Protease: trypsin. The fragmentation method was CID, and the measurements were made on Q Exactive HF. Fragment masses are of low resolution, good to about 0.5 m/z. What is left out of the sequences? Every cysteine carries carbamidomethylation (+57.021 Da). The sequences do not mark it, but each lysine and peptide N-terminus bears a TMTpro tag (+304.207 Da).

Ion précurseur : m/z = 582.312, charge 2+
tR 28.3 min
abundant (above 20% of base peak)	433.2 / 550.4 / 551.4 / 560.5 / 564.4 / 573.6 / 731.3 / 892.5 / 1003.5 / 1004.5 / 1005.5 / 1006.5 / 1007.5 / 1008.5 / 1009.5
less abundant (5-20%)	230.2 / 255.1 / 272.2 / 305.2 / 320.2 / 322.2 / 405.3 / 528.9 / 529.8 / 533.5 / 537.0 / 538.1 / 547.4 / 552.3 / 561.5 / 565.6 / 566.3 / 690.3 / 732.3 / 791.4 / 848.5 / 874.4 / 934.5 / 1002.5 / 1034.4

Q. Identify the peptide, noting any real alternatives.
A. QPCTTPR [98%]

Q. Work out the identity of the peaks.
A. {"y2 +PR": 272.2, "y6": 731.3, "b1 +Q": 433.2, "b3 +PC": 690.3, "b4 +T": 791.4, "b5 +T": 892.5, "y2-17": 255.1, "b5-18": 874.4, "a1": 405.3, "prec-18(2+)": 573.6, "y6 isotope": 732.3}

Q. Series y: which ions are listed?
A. y2 and y6.

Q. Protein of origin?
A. Transcriptional repressor NF-X1 (NFX1, Q12986), residues 854 to 860.

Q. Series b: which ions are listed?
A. b1, b3, b4 and b5.